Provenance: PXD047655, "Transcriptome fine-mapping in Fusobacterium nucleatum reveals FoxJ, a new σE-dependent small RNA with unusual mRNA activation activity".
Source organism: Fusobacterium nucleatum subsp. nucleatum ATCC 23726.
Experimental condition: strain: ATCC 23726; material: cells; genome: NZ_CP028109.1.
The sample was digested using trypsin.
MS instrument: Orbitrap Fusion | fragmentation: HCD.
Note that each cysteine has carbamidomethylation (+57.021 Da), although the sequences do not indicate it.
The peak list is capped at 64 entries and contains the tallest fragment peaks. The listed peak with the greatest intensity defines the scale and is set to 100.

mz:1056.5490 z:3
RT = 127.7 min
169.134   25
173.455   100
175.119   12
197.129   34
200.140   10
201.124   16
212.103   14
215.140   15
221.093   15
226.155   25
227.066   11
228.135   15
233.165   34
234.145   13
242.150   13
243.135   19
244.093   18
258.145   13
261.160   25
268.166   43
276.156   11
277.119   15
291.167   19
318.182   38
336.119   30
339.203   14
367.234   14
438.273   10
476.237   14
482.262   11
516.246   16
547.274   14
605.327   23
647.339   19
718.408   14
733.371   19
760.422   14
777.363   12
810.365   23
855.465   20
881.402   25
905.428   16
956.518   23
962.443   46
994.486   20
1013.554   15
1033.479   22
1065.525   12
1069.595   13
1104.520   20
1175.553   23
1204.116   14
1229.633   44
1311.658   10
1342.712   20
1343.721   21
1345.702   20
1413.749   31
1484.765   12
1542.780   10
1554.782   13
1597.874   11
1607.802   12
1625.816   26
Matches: {"FLGLSEIPKPDDAADALAICITHINSLGSK picked at isotope +1": "fair"}
Neutral mass: 3166.625 Da (M+1 peak)
Peak identities: 233.17 (a2) | 234.15 (y2) | 258.15 (int(GLS)) | 261.16 (b2) | 291.17 (y3) | 318.18 (b3) | 605.33 (y6) | 647.34 (b6) | 718.41 (y7) | 760.42 (b7) | 855.47 (y8) | 956.52 (y9) | 1069.60 (y10) | 1204.12 (y23^2) | 1229.63 (y11) | 1342.71 (y12) | 1343.72 (y12 isotope) | 1413.75 (y13) | 1597.87 (y15)